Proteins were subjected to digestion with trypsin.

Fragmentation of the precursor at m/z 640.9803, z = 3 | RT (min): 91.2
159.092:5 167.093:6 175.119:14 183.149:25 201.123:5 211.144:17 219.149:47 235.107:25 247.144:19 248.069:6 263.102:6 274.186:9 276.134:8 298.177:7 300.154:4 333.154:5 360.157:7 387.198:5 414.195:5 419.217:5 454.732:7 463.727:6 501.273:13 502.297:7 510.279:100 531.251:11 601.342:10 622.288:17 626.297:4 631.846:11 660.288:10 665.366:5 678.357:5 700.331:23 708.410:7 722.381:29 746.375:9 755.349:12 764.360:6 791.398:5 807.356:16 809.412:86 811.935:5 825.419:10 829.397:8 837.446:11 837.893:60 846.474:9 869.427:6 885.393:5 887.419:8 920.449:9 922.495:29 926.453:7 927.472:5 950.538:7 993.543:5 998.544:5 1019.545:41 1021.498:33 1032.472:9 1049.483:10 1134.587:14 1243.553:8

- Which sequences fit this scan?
  FVFQGVH[+57.0215]EIFEGSPDR [good]

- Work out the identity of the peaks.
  [(175.119, "y1"), (387.198, "y3"), (531.251, "y5"), (660.288, "y6"), (807.356, "y7"), (920.449, "y8"), (1049.483, "y9"), (1243.553, "y10"), (622.288, "y10 2+"), (700.331, "y12 2+"), (764.360, "y13 2+"), (837.893, "y14 2+"), (887.419, "y15 2+"), (247.144, "b2"), (678.357, "b6"), (1032.472, "y9-NH3"), (755.349, "y13-H2O 2+"), (219.149, "a2"), (333.154, "internal FQG")]

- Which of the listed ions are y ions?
  y1, y3, y5, y6, y7, y8, y9, y10, y12, y13, y14 and y15.